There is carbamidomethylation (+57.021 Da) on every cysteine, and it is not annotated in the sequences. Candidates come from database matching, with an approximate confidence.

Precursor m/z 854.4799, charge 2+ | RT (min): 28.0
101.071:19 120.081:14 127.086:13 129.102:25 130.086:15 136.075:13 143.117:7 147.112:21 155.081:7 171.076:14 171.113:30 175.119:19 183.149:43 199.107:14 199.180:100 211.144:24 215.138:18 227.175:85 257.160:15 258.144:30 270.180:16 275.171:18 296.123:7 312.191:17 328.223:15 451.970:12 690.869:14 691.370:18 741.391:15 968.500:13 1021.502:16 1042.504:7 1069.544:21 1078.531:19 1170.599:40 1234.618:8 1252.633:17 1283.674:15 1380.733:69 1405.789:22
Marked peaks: 147.112 (y1), 275.171 (y2), 968.500 (y8), 1069.544 (y9), 1170.599 (y10), 1283.674 (y11), 1380.733 (y12), 690.869 (y12++), 741.391 (y13++), 227.175 (b2), 328.223 (b3), 129.102 (y1-H2O), 130.086 (y1-NH3), 257.160 (y2-H2O), 258.144 (y2-NH3), 199.180 (a2), 171.113 (int TP-CO), 183.149 (int PI-CO), 199.107 (int TP), 211.144 (int PI), 215.138 (int LT), 312.191 (int LTP), 101.071 (imm. Q), 691.370 (y12++ isotope)
Rank 1: LLTPITTLTSEQIQK with a sodium ion in place of a proton (+21.982 Da) (unlocalised), highly likely, 90%
Protein: Collagen alpha-3(VI) chain (COL6A3, P12111)
Location: 1404-1418
Precursor neutral mass: 1706.945 Da

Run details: The sample is from Homo sapiens. Dupuytren's disease tissue (cord and nodule) and normal palmar fascia from surgical patients were cultured as explants with heavy lysine labelling, and tissue extracts were analysed by label-free proteomics to compare matrisomal protein composition. Tissue was processed with or without a chondroitinase ABC pretreatment step before sequential guanidine and RapiGest extraction. Sample details: material: normal palmar fascia explant tissue; clinical group: normal (carpal tunnel surgery control). The peptides result from digestion with trypsin. For these measurements the instrument was Q Exactive.